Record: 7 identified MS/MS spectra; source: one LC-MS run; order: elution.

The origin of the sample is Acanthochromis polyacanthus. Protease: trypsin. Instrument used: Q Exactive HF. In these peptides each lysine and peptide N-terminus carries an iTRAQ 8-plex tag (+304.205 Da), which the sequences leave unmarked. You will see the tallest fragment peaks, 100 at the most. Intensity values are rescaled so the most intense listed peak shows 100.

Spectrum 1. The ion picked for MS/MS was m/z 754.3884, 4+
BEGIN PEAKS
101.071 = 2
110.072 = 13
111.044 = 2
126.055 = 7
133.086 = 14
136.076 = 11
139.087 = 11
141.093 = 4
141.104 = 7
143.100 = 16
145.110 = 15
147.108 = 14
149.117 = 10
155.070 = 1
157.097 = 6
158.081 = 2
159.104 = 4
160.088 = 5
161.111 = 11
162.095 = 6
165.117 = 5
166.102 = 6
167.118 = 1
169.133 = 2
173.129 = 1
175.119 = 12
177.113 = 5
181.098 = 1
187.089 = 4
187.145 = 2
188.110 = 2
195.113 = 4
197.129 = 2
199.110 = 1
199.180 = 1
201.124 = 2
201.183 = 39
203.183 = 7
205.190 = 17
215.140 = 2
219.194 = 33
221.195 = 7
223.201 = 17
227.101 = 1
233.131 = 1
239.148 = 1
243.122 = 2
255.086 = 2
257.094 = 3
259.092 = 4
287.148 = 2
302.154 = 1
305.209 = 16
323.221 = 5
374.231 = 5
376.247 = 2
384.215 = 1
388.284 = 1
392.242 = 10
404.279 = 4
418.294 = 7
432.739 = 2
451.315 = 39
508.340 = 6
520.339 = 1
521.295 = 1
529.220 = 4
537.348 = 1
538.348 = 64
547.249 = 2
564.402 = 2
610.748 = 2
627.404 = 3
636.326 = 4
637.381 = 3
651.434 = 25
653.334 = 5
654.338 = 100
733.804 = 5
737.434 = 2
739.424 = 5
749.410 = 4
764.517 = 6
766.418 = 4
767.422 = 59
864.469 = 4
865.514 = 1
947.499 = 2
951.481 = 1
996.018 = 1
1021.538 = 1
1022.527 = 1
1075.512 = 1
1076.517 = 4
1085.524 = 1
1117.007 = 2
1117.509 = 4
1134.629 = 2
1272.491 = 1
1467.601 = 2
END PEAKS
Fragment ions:
451.315 → y1
538.348 → y2
651.434 → y3
764.517 → y4
392.242 → b1
654.338 → b3
767.422 → b4
864.469 → b5
520.339 → y2-H2O
521.295 → b2-H2O
636.326 → b3-H2O
749.410 → b4-H2O
1117.007 → b17-H2O^2
739.424 → a4
167.118 → internal-PP-CO
173.129 → internal-IS-CO
187.145 → internal-TI-CO
195.113 → internal-PP
197.129 → internal-TI-H2O
201.124 → internal-IS
215.140 → internal-TI
110.072 → imm(H)
136.076 → imm(Y)
305.209 → whole tag
1117.509 → b17-H2O^2 iso1
Matches: {"SFDIPPPPM[Oxidation]GPDHDYYTIISK": "90%"}
Chemical formula: C125[13C]14H208N30[15N]2O40S
Monoisotopic mass: 3013.5357 Da
Precursor mass error: -3.7 ppm
Order not fixed by the main ion series: F2-D3, P6-T17

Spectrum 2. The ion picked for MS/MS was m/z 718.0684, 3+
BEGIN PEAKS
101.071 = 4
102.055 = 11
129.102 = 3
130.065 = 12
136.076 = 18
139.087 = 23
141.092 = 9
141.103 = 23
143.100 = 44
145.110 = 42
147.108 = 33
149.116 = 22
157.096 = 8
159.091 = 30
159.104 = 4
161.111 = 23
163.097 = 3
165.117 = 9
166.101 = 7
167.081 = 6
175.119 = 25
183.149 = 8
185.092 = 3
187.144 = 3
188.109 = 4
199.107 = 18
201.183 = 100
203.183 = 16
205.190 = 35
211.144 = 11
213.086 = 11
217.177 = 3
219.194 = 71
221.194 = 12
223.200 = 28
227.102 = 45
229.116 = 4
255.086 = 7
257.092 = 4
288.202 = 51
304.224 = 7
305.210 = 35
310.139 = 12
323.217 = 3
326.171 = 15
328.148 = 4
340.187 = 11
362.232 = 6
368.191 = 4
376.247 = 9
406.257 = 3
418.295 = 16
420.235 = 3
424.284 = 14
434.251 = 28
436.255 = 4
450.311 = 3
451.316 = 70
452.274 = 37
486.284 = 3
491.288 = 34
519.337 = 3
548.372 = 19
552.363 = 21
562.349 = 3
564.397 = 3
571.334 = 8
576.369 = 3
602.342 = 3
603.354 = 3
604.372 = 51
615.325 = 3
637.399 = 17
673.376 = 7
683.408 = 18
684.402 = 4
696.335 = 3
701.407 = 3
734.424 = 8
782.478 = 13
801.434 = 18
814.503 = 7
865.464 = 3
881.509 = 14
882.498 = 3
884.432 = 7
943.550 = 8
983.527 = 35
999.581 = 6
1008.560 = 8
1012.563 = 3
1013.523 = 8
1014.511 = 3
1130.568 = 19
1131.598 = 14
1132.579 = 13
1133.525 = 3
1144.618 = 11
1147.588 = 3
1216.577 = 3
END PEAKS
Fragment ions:
451.316 → y1
552.363 → y2
683.408 → y3
782.478 → y4
1008.560 → y6
491.288 → b1
604.372 → b2
814.503 → b4
943.550 → b5
1144.618 → b7
1012.563 → b6-H2O
576.369 → a2
102.055 → imm(E)
159.091 → imm(W)
305.210 → whole tag
Matches: {"WLPLESNPEVMTK": "99%"}
Chemical formula: C84[13C]14H158N22[15N]2O27S
Monoisotopic mass: 2151.1859 Da
Precursor mass error: -1.2 ppm
Order not fixed by the main ion series: P3-L4, S6-N7, P8-E9

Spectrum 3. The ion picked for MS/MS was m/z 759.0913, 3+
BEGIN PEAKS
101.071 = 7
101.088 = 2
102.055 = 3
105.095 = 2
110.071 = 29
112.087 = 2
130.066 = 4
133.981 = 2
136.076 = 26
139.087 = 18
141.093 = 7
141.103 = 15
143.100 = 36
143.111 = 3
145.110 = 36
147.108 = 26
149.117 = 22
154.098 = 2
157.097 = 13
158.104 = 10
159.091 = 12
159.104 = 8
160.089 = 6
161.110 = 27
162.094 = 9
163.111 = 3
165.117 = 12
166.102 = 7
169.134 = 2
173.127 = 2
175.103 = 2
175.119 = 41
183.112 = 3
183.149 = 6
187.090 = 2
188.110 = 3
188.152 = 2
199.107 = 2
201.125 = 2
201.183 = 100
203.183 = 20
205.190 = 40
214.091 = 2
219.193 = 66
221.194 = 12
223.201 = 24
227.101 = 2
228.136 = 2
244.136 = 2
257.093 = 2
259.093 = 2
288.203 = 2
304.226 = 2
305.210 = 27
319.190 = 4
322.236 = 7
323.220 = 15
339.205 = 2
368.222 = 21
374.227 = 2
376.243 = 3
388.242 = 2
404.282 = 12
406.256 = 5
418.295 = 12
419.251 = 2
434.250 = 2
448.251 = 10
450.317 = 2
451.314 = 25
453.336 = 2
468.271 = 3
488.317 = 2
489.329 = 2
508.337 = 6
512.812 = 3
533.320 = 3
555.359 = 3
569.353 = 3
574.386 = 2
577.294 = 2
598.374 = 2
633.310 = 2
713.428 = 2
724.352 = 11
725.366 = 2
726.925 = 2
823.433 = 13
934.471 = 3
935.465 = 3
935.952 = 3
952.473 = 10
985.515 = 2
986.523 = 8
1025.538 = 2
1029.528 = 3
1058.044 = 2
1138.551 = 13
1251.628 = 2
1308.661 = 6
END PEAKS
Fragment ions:
175.119 → y1
448.251 → y4
577.294 → y5
724.352 → y6
823.433 → y7
952.473 → y8
1138.551 → y9
1251.628 → y10
1308.661 → y11
406.256 → b1
512.812 → b4^2
569.353 → b5^2
726.925 → b7^2
934.471 → y8-H2O
935.465 → y8-NH3
102.055 → imm(E)
112.087 → imm(R-NH3)
159.091 → imm(W)
305.210 → whole tag
Matches: {"TKEGIWEVFETATR": "90%"}
Chemical formula: C89[13C]14H163N25[15N]2O30
Monoisotopic mass: 2274.2470 Da
Precursor mass error: +2.2 ppm
Order not fixed by the main ion series: K2-E3, T11-T13

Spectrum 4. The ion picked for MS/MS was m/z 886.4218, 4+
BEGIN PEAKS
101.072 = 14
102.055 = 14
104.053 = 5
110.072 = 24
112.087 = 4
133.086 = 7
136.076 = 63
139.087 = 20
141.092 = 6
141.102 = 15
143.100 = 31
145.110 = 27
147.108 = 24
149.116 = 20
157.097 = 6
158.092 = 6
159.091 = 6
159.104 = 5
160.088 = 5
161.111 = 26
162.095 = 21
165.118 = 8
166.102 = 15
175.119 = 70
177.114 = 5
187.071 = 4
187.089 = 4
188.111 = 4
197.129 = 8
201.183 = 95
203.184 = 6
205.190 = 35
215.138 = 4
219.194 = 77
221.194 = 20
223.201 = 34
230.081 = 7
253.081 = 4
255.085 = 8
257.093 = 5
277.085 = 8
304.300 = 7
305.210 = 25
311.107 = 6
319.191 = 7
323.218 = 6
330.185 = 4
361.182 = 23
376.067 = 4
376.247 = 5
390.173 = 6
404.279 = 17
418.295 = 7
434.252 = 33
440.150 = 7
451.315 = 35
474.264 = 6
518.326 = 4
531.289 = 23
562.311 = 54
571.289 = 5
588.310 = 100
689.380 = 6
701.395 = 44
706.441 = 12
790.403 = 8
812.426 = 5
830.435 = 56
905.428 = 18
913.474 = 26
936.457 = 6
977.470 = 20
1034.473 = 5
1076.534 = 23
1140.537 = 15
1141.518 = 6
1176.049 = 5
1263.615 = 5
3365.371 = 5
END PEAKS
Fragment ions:
175.119 → y1
361.182 → y3
474.264 → y4
531.289 → y5
588.310 → y6
701.395 → y7
830.435 → y8
977.470 → y9
1140.537 → y10
434.252 → b1
562.311 → b2
790.403 → b4
905.428 → b5
1034.473 → b6
936.457 → b10^2
158.092 → y1-NH3
571.289 → y6-NH3
812.426 → y8-H2O
913.474 → y9-CH4SO
1076.534 → y10-CH4SO
390.173 → internal-FQN
440.150 → internal-YM[Oxidation]E
101.072 → imm(Q)
102.055 → imm(E)
104.053 → imm(M)
112.087 → imm(R-NH3)
136.076 → imm(Y)
305.210 → whole tag
Matches: {"EQPMDEEM[Oxidation]KEAFQNAYM[Oxidation]ELGGLGER": "99%"}
Chemical formula: C136[13C]14H236N38[15N]2O52S3
Monoisotopic mass: 3541.6625 Da
Precursor mass error: -1.2 ppm
Order not fixed by the main ion series: P3-M4, E7-E10, A11-A15, G23-E24

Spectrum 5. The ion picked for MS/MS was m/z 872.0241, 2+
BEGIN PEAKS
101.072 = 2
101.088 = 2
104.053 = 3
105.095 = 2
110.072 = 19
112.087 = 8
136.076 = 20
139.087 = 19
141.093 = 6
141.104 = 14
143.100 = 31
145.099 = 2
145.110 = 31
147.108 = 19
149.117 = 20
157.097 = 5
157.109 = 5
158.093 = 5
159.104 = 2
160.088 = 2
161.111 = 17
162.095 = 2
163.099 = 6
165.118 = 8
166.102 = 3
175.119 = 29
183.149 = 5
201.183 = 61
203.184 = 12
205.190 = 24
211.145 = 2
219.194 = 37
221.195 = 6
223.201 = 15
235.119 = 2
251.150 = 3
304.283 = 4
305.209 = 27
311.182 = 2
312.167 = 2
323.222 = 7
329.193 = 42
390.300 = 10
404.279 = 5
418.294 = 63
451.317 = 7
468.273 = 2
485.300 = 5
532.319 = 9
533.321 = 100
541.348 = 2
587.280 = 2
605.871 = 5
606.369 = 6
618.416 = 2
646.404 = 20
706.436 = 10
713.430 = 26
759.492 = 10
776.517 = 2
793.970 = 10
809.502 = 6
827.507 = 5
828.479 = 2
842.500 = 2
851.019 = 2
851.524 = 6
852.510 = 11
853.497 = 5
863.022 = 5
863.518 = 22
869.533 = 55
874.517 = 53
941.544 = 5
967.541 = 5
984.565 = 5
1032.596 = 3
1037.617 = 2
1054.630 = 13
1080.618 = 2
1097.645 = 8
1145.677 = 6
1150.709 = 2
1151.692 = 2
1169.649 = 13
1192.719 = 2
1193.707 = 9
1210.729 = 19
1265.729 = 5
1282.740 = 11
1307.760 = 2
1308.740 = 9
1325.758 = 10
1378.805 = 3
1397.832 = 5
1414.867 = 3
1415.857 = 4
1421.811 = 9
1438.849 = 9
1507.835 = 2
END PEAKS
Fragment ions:
175.119 → y1
329.193 → y3
485.300 → y4
869.533 → y8
984.565 → y9
1097.645 → y10
1210.729 → y11
605.871 → y11^2
1325.758 → y12
418.294 → b1
533.321 → b2
646.404 → b3
759.492 → b4
874.517 → b5
1032.596 → b7
1145.677 → b8
1414.867 → b10
157.109 → y1-H2O
158.093 → y1-NH3
311.182 → y3-H2O
312.167 → y3-NH3
468.273 → y4-NH3
851.524 → y8-H2O
852.510 → y8-NH3
967.541 → y9-NH3
1080.618 → y10-NH3
1192.719 → y11-H2O
1193.707 → y11-NH3
1307.760 → y12-H2O
1308.740 → y12-NH3
1397.832 → b10-NH3
390.300 → a1
618.416 → a3
863.022 → prec-H2O^2
863.518 → prec-NH3^2
112.087 → imm(R-NH3)
606.369 → y11^2 iso1
Matches: {"IDILDSALLRPGR": "99%"}
Chemical formula: C70[13C]7H135N22[15N]O22
Monoisotopic mass: 1742.0357 Da
Precursor mass error: -1.2 ppm
Order not fixed by the main ion series: S6-A7, P11-G12

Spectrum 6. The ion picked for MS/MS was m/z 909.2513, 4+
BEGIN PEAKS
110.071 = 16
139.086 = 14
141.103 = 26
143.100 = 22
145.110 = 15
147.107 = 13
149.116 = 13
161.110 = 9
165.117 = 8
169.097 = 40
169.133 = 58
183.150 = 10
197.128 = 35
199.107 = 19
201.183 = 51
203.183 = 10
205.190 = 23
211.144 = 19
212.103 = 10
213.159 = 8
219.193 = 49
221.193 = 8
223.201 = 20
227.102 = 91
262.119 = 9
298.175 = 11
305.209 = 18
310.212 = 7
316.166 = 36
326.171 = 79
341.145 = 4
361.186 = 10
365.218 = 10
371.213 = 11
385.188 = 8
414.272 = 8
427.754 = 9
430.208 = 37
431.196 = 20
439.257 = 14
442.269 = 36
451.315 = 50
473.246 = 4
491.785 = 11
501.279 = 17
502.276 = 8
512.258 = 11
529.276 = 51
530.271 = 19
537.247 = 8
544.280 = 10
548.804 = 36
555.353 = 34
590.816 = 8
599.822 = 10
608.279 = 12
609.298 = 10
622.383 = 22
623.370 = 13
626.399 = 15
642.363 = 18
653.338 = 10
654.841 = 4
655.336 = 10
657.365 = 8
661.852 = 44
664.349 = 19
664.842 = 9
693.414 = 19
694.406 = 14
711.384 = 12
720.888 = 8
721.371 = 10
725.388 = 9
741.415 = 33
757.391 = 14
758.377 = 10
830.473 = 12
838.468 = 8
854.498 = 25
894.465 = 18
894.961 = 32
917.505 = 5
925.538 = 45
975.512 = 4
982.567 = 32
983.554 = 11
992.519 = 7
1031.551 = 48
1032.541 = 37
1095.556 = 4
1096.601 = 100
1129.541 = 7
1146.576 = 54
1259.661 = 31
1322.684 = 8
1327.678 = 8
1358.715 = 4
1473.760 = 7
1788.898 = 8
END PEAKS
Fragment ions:
451.315 → y1
622.383 → y3
693.414 → y4
830.473 → y5
917.505 → y6
1031.551 → y8
442.269 → b1
555.353 → b2
626.399 → b3
741.415 → b4
371.213 → b4^2
854.498 → b5
427.754 → b5^2
925.538 → b6
982.567 → b7
491.785 → b7^2
1096.601 → b8
548.804 → b8^2
590.816 → b9-NH3^2
654.841 → b10-H2O^2
655.336 → b10-NH3^2
711.384 → b11-H2O^2
414.272 → a1
310.212 → internal-VLP
316.166 → internal-PAF
361.186 → internal-FNV
365.218 → internal-PVPA
430.208 → internal-PAFN
529.276 → internal-PAFNV
110.071 → imm(H)
305.209 → whole tag
Matches: {"HIADLAGNTELVLPVPAFNVINGGSHAGNK": "90%"}
Chemical formula: C148[13C]14H261N45[15N]2O47
Monoisotopic mass: 3632.9888 Da
Precursor mass error: -3.5 ppm
Order not fixed by the main ion series: T9-N22, G28-N29

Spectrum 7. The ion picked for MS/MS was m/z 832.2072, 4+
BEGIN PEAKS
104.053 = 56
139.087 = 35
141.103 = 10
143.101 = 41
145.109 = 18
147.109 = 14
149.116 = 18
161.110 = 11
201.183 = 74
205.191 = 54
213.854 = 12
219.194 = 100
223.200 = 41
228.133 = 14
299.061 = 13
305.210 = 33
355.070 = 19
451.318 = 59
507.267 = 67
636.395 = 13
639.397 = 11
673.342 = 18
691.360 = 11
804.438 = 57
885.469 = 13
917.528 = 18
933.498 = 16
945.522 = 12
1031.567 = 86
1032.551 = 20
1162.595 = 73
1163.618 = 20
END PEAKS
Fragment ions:
451.318 → y1
639.397 → y3
885.469 → y5
507.267 → b2
691.360 → b4
804.438 → b5
917.528 → b6
1031.567 → b8
1162.595 → b9
673.342 → b4-H2O
228.133 → internal-LGG
104.053 → imm(M)
305.210 → whole tag
Matches: {"SDPSILGGMIVSIGDKYVDMSTK": "90%"}
Chemical formula: C125[13C]21H245N34[15N]3O45S2
Monoisotopic mass: 3324.8077 Da
Precursor mass error: -2.4 ppm
Order not fixed by the main ion series: S1-D2, P3-S4, I10-V18, D19-M20, S21-T22